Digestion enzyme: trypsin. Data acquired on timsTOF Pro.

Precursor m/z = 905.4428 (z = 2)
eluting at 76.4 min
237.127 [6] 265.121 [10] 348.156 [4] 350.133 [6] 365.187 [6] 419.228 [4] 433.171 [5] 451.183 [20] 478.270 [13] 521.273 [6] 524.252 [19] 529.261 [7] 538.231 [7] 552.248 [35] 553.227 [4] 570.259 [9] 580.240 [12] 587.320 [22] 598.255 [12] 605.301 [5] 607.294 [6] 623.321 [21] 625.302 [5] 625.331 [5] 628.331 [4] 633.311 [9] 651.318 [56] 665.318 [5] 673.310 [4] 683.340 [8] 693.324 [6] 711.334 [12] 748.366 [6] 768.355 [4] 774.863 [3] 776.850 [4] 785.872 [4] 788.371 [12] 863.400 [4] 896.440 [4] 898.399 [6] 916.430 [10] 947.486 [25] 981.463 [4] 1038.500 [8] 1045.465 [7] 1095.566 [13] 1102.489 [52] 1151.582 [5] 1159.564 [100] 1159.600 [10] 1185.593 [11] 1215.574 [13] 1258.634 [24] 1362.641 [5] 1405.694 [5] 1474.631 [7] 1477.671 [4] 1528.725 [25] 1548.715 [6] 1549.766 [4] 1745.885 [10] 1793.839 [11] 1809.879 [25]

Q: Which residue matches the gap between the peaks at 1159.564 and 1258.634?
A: The difference is 99.070, which corresponds to valine (V), residue mass 99.068.

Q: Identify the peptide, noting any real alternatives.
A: M(ox)LSGFVPDPESLNM(ox)LK, 99%

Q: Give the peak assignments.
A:
| m/z | ion |
|---|---|
| 1159.564 | y10 |
| 651.318 | b6 |
| 552.248 | b5 |
| 1809.879 | p |
| 947.486 | y8 |
| 1258.634 | y11 |
| 587.320 | b6-CH4SO |
| 623.321 | a6 |
| 524.252 | a5 |
| 1095.566 | y10-CH4SO |
| 633.311 | b6-H2O |
| 748.366 | b7 |
| 521.273 | y4 |
| 1405.694 | y12 |
| 348.156 | b3 |
| 863.400 | b8 |
| 1549.766 | y14 |
| 896.440 | p-H2O++ |

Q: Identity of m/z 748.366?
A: For m/z 748.366, the assignment is b7: the first 7 residues (MLSGFVP), charge 1+.

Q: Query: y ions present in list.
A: y4, y8, y10, y11, y12 and y14.

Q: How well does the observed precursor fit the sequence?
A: Since the calculated m/z is 905.4417, the error works out to +1.2 ppm.

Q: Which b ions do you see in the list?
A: b3, b5, b6, b7 and b8.